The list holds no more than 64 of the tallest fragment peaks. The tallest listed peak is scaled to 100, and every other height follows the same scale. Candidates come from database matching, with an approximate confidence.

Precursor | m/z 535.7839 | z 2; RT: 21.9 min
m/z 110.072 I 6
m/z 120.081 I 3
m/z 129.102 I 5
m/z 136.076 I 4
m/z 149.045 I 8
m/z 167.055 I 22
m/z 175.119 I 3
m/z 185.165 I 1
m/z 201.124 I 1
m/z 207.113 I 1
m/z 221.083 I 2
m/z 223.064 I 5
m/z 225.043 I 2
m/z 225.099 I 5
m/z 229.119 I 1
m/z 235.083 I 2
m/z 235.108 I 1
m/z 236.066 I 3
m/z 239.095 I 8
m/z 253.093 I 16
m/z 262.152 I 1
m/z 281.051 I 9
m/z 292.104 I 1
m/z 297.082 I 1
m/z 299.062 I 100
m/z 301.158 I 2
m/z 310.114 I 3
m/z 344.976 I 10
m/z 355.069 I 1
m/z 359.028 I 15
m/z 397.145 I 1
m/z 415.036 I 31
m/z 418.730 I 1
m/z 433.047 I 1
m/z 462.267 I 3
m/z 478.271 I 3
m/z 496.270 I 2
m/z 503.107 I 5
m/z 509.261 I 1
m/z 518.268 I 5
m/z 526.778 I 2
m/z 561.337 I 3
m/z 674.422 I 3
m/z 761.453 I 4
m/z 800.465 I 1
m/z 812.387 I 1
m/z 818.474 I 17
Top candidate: DHGSLVSLSR (99%)
Matched intensity: 22%
Neutral mass: 1069.553 Da
Residues whose order the peaks leave open: S7-L8
Peak assignments:
immonium H 110.072
y1 175.119
a2 225.099
b2-H2O 235.083
b2 253.093
y2 262.152
b3-H2O 292.104
b3 310.114
b4 397.145
y4 462.267
y9 2+ 478.271
precursor-H2O 2+ 526.778
y5 561.337
y6 674.422
y7 761.453
y8-H2O 800.465
y8 818.474

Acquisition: The protease used was trypsin. The measurements used Q Exactive as the mass spectrometer and HCD for fragmentation.